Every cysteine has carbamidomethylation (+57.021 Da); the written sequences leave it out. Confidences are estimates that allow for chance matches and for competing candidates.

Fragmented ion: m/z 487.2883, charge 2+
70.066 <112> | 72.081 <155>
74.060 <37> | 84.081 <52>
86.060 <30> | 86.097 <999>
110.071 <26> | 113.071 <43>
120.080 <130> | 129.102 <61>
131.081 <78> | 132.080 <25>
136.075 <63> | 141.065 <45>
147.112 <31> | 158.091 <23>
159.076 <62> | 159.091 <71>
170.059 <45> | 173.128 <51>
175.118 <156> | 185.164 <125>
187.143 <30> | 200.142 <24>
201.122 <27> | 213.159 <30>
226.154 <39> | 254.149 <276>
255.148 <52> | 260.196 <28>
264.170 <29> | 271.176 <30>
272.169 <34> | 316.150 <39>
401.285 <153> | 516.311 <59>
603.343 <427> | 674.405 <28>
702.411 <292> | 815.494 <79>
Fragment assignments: y(1) (175.118) | y(3) (401.285) | y(4) (516.311) | y(5) (603.343) | y(6) (702.411) | y(7) (815.494) | b(2) (159.076) | y(1)-NH3 (158.091) | y(2)-NH3 (271.176) | b(2)-H2O (141.065) | b(3)-H2O (254.149) | a(2) (131.081) | internal-LV-CO (185.164) | internal-LV (213.159) | internal-SDL (316.150) | immonium V (72.081) | immonium T (74.060) | immonium L/I (86.097)
What it could be:
1. GTLVSDLLR, 0.99
Modifications: none; Molecular formula: C42H76N12O14; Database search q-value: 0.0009; Species: Phaeodactylum tricornutum; Precursor neutral mass: 972.562 Da

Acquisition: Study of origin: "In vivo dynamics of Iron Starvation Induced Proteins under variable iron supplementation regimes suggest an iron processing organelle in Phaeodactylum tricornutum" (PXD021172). The specimen is from Phaeodactylum tricornutum. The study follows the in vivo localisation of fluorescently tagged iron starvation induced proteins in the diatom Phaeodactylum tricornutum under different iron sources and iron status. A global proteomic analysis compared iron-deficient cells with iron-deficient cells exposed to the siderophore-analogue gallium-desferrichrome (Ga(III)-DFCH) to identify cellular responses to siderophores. The digesting enzyme was trypsin. MS instrument: Q Exactive Plus.